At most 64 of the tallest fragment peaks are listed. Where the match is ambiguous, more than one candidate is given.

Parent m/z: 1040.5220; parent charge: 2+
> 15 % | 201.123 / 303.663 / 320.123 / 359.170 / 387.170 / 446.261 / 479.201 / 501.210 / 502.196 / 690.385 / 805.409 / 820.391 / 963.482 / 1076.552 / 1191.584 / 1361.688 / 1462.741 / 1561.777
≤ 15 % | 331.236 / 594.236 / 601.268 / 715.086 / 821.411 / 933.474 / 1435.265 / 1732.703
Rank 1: QAGFDVTGLDLSADMLDLAK (0.90)
Elemental formula: C90H146N22O32S
Monoisotopic mass: 2079.0194 Da
Error: +4.8 ppm
Matched intensity: 64%
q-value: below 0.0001
Protein's organism: Streptococcus mutans
Measured neutral mass: 2079.029 Da
Residues the ladder does not order: Q1-V6, G8-L9, S12-A13, M15-L16, L18-K20
Peak identities: 201.123: y2-NH3, 320.123: internal GFD, 331.236: y3, 387.170: b4-NH3, 446.261: y4, 501.210: b5-H2O, 502.196: b5-NH3, 601.268: b6-NH3, 690.385: y6, 805.409: y7, 963.482: y9, 1076.552: y10, 1191.584: y11, 1361.688: y13, 1462.741: y14

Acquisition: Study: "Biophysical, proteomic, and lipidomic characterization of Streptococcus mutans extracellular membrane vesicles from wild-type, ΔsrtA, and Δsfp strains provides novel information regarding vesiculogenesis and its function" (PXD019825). Species sampled: Streptococcus mutans serotype C. The enzyme used for digestion was trypsin. The instrument in this experiment was Q Exactive HF.